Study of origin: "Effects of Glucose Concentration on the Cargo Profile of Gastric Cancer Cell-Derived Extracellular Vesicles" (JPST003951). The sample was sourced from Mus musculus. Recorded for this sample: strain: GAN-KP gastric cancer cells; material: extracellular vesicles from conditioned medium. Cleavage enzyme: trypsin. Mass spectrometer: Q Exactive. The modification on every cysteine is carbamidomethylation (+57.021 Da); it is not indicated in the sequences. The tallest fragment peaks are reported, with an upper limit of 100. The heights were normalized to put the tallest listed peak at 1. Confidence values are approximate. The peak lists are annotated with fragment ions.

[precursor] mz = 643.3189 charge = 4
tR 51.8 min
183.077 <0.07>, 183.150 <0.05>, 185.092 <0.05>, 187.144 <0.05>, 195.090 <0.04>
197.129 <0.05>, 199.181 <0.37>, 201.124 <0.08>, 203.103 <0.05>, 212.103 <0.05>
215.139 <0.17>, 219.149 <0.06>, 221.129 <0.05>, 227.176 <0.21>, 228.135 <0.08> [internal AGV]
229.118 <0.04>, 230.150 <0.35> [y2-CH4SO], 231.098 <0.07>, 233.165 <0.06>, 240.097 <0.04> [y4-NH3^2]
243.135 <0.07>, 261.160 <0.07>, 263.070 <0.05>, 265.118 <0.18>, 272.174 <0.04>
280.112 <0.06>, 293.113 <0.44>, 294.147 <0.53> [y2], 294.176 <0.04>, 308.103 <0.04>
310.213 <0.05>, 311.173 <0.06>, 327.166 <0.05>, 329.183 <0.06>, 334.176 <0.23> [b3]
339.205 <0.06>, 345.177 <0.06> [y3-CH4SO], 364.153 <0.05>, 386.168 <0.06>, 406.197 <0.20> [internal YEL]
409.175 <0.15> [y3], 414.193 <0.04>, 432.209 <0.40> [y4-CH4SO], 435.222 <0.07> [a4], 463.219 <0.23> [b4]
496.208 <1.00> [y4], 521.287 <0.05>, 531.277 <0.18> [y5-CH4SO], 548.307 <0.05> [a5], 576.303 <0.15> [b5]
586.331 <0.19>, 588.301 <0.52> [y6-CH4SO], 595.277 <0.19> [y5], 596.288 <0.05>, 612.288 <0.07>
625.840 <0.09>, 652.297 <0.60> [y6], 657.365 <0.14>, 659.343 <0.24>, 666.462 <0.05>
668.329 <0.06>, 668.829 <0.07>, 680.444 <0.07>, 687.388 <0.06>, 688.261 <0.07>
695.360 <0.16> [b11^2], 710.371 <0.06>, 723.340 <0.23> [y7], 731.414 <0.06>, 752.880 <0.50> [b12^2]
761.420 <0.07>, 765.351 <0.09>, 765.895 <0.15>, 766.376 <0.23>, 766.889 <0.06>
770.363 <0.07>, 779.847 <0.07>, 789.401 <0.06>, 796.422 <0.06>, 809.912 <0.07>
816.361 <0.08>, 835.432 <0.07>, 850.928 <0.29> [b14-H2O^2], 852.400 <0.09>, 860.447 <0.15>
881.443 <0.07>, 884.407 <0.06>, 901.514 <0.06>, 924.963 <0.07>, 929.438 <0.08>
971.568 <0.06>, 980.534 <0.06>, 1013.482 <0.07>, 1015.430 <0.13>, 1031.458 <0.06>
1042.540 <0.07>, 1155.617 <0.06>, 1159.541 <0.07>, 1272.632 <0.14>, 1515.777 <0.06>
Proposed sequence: AVYELLKDRWDDLTEAGVSDM(ox)K
Conf.: 99%
Modifications: oxidation on M21 | Error: +3.7 ppm | Intensity explained: 48% | Bonds covered: 11 of 21 | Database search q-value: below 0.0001 | Protein: Podocalyxin (Podxl, Q9R0M4) | Location: 368-389 | Observed mass: 2569.246 Da | Order not fixed by the main ion series: A1-Y3, L6-D11, L13-E15, M21-K22